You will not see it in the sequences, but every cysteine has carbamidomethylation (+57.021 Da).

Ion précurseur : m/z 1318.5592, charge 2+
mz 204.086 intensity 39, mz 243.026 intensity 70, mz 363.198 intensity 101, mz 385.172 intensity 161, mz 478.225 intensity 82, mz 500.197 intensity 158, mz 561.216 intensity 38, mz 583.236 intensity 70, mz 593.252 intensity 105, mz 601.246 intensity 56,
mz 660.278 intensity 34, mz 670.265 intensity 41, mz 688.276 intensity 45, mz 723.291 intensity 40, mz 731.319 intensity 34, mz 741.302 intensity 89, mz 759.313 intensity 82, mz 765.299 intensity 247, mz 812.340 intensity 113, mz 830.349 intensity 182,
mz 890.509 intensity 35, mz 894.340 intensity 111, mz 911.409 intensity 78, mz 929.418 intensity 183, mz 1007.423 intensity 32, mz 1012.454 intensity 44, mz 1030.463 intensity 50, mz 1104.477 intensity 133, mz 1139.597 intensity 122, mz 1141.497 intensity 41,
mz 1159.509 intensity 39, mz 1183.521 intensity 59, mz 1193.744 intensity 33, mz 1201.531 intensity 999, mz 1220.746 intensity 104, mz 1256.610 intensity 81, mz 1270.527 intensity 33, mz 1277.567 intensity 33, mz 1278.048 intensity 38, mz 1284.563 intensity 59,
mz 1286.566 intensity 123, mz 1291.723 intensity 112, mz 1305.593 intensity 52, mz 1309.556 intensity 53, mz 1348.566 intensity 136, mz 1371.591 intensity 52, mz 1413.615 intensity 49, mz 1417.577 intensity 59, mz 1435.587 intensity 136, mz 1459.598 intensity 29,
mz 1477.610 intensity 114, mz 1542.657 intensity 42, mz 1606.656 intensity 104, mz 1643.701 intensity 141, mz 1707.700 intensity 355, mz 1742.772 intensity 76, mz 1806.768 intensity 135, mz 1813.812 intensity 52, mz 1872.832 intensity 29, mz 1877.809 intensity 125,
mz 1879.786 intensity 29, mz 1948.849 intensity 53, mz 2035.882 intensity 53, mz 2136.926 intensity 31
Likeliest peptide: PTADDTSAAVTEEM[+15.9949]PPLEGDDDTSR
Chance of being right: 0.99
Runners-up: n/a
Mods: oxidation on M14 | Calculated mass: 2635.1079 Da | Precursor mass error: -1.5 ppm
Ions assigned: 363.198: y3+ +TSR; 478.225: y4+ +D; 593.252: y5+ +D; 765.299: y7+ +GD; 894.340: y8+ +E; 1007.423: y9+ +L; 1104.477: y10+ +P; 1201.531: y11+ +P; 1348.566: y12+ +M[+15.9949]; 1477.610: y13+ +E; 1606.656: y14+ +E; 1707.700: y15+ +T; 1806.768: y16+ +V; 1877.809: y17+ +A; 1948.849: y18+ +A; 2035.882: y19+ +S; 2136.926: y20+ +T; 385.172: b4+; 500.197: b5+ +D; 601.246: b6+ +T; 688.276: b7+ +S; 759.313: b8+ +A; 830.349: b9+ +A; 929.418: b10+ +V; 1030.463: b11+ +T; 1159.509: b12+ +E; 1435.587: b14+ +EM[+15.9949]; 1742.772: b17+ +PPL; 1183.521: y11-H2O+; 1284.563: y12-CH4SO+; 1413.615: y13-CH4SO+; 1459.598: y13-H2O+; 1542.657: y14-CH4SO+; 1643.701: y15-CH4SO+; 1813.812: y17-CH4SO+; 583.236: b6-H2O+; 670.265: b7-H2O+; 741.302: b8-H2O+; 812.340: b9-H2O+; 911.409: b10-H2O+; 1012.454: b11-H2O+; 1141.497: b12-H2O+; 1371.591: b14-CH4SO+; 1417.577: b14-H2O+; 660.278: a7+; 731.319: a8+; 1286.566: precursor-CH4SO++; 1309.556: precursor-H2O++

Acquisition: Sample species: Homo sapiens. The fragmentation method was HCD.